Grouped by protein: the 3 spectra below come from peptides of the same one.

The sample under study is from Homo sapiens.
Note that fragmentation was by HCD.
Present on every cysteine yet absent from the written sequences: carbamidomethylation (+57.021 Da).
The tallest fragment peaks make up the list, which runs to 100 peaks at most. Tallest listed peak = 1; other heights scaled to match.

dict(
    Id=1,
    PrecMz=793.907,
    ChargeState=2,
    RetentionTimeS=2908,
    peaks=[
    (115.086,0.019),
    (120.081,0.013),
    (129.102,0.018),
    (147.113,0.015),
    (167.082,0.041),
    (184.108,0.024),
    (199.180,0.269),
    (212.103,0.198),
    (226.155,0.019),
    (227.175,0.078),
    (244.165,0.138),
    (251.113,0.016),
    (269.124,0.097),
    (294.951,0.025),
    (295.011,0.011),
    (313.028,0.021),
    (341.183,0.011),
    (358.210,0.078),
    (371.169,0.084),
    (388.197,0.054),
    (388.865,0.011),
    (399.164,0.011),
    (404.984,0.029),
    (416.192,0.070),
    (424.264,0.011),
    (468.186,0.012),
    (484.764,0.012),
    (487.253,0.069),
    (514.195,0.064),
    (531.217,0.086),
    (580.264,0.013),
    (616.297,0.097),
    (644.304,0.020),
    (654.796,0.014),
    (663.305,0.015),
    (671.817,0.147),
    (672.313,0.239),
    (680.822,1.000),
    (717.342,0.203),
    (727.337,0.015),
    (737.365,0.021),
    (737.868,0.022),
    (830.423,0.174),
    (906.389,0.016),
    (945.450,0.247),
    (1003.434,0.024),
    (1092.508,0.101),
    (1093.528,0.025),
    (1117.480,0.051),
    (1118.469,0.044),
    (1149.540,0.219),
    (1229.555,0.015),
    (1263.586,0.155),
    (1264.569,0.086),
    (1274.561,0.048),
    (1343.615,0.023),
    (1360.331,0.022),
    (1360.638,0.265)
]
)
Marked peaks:
- y1 +K, 147.11
- y2 +P, 244.17
- y3 +N, 358.21
- y4 +E, 487.25
- y5 +E, 616.30
- y6 +T, 717.34
- y7 +L, 830.42
- y8 +D, 945.45
- y10 +GF, 1149.54
- y11 +N, 1263.59
- y12 +P, 1360.64
- y12^2, 680.82
- y13^2 +I, 737.37
- b2 +II, 227.18
- y1-18, 129.10
- y2-18, 226.16
- y3-17, 341.18
- y12-17, 1343.62
- y12-18^2, 671.82
- y12-17^2, 672.31
- a2, 199.18
- internal-PN-28, 184.11
- internal-PN, 212.10
- internal-PNG, 269.12
- internal-PNGF, 416.19
- internal-PNGFD, 531.22
- internal-PNGFDL, 644.30
- imm(F), 120.08
- y13^2 M+1, 737.87
Suggested sequence: IIPNGFDLTEENPK
Assignment confidence: secure

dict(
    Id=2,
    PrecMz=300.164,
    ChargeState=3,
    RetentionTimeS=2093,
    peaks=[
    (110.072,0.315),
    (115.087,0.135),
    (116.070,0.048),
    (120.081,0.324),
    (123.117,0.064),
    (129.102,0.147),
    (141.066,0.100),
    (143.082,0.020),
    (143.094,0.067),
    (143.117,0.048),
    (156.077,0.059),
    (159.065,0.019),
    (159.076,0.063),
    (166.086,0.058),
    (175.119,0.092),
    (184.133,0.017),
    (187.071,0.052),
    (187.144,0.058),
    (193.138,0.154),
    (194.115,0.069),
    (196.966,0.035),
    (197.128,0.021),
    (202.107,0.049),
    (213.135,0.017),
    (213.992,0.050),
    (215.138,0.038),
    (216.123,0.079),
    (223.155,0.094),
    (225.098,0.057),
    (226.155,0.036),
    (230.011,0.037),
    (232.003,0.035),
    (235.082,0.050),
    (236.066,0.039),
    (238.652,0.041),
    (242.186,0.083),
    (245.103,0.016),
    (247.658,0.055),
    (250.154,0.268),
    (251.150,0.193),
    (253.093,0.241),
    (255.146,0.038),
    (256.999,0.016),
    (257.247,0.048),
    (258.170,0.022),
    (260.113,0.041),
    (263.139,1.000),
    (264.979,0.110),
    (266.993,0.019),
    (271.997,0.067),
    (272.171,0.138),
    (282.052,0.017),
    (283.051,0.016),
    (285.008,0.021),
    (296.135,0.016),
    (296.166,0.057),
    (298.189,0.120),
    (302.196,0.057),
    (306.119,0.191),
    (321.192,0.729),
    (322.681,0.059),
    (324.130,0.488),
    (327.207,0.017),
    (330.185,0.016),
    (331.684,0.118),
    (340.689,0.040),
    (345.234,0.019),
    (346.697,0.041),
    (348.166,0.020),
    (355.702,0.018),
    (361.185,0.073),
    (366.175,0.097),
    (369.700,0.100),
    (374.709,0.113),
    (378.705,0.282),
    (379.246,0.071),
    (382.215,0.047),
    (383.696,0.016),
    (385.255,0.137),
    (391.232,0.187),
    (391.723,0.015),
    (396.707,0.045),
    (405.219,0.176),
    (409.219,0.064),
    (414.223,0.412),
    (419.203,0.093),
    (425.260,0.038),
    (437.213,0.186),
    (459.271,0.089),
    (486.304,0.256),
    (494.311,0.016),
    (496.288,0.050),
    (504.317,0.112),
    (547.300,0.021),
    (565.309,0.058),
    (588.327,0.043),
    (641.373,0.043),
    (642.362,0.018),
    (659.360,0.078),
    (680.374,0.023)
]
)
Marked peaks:
- y1 +F, 166.09
- y2 +P, 263.14
- y3 +K, 391.23
- y4 +L, 504.32
- y5 +H, 641.37
- y5^2, 321.19
- y6^2 +D, 378.71
- y7^2 +A, 414.22
- b2 +AA, 143.08
- y4-18, 486.30
- y6-18^2, 369.70
- y7-18^2, 405.22
- a2, 115.09
- internal-ADH, 324.13
- internal-DHL, 366.18
- internal-HLK, 379.25
- internal-ADHL, 437.21
- imm(H), 110.07
- imm(F), 120.08
Suggested sequence: AADHLKPF
Assignment confidence: secure

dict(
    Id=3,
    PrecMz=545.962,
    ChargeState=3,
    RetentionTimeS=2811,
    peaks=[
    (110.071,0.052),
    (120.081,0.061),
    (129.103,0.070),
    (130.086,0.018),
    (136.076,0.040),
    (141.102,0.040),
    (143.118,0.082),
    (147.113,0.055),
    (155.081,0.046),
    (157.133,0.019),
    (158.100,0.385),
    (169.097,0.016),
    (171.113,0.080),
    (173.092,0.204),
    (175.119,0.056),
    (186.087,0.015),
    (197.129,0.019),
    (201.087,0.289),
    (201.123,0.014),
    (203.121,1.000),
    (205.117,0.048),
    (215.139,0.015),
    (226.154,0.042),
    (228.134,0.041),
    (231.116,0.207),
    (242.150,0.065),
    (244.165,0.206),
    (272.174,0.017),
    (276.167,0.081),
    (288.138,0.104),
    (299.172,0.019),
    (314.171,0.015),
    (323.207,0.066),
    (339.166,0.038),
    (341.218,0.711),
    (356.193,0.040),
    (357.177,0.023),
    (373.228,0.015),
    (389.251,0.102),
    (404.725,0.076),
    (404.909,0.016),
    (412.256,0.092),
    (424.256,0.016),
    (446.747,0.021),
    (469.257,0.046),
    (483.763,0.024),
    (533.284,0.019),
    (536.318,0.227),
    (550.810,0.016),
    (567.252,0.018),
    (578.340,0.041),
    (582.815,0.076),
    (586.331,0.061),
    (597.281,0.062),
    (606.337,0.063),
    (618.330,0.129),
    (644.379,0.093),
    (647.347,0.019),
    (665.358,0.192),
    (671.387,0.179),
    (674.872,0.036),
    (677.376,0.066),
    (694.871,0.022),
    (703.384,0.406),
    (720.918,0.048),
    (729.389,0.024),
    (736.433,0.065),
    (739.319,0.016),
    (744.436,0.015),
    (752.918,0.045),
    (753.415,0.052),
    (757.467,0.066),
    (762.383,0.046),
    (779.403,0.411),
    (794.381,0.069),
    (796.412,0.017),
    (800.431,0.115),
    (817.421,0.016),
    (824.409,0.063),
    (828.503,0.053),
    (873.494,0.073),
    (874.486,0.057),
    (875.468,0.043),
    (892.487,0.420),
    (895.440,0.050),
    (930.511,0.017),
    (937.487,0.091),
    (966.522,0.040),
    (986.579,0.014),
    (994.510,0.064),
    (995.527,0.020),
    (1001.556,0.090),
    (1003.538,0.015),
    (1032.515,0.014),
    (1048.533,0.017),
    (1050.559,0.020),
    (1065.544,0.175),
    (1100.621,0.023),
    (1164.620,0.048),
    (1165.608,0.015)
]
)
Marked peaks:
- y1 +K, 147.11
- y2 +P, 244.17
- y3 +P, 341.22
- y3^2, 171.11
- y4 +A, 412.26
- y7 +M(+15.99)GI, 729.39
- y8 +A, 800.43
- y9 +H, 937.49
- y11 +NL, 1164.62
- y11^2, 582.82
- y12^2 +A, 618.33
- y13^2 +L, 674.87
- y14^2 +G, 703.38
- y14^3, 469.26
- y15^2 +V, 752.92
- b2 +MV, 231.12
- b3 +G, 288.14
- y1-18, 129.10
- y1-17, 130.09
- y2-18, 226.15
- y3-18, 323.21
- y8-64, 736.43
- y9-64, 873.49
- y10-64, 986.58
- y11-64, 1100.62
- y11-64^2, 550.81
- y12-64^2, 586.33
- y14-64^2, 671.39
- y14-17^2, 694.87
- y15-64^2, 720.92
- a2, 203.12
- internal-AP-28, 141.10
- internal-AP, 169.10
- internal-AN, 186.09
- internal-NL, 228.13
- internal-GLA, 242.15
- internal-LAN, 299.17
- internal-GLAN, 356.19
- imm(H), 110.07
- y15^2 M+1, 753.42
Suggested sequence: MVGLANLHAM(+15.99)GIAPPK
Assignment confidence: secure

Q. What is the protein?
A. U4/U6 small nuclear ribonucleoprotein Prp3 (PRPF3, O43395).

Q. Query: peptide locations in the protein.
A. AADHLKPF (47-54), MVGLANLHAMGIAPPK (229-244), IIPNGFDLTEENPK (394-407).

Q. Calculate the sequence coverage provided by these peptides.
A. They account for 38 of the protein's 683 residues (6%).